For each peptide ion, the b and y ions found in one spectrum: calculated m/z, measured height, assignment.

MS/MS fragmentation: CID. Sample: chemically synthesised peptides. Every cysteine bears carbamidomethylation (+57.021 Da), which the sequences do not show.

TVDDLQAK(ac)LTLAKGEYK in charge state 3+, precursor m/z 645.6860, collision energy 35
201.123 2 b2
624.335 1 y5
632.369 2 y11²⁺
696.398 4 y12²⁺
752.940 2 y13²⁺
810.454 4 y14²⁺
813.441 1 b15²⁺
867.967 100 y15²⁺
917.501 2 y16²⁺

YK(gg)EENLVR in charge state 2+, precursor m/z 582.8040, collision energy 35
175.119 4 y1
274.187 7 y2
387.271 5 y3
389.672 4 b5²⁺
406.208 17 b2
501.314 37 y4
535.251 10 b3
630.357 20 y5
664.294 4 b4
759.400 100 y6
778.337 2 b5
891.421 4 b6
990.489 7 b7
1001.537 2 y7

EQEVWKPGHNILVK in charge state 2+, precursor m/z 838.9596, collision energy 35
246.181 1 y2
258.108 2 b2
359.265 4 y3
387.151 5 b3
472.349 2 y4
486.219 6 b4
503.314 1 y9²⁺
586.392 5 y5
596.353 4 y10²⁺
603.289 2 b10²⁺
645.888 9 y11²⁺
659.831 2 b11²⁺
672.299 15 b5
710.409 8 y12²⁺
716.373 8 b12²⁺
723.451 3 y6
765.907 30 b13²⁺
774.438 13 y13²⁺
780.473 3 y7
800.394 4 b6
877.525 100 y8
1005.620 27 y9
1091.527 3 b9
1191.700 26 y10
1205.570 2 b10
1290.768 4 y11
1318.654 5 b11
1419.811 2 y12
1431.738 5 b12
1530.806 2 b13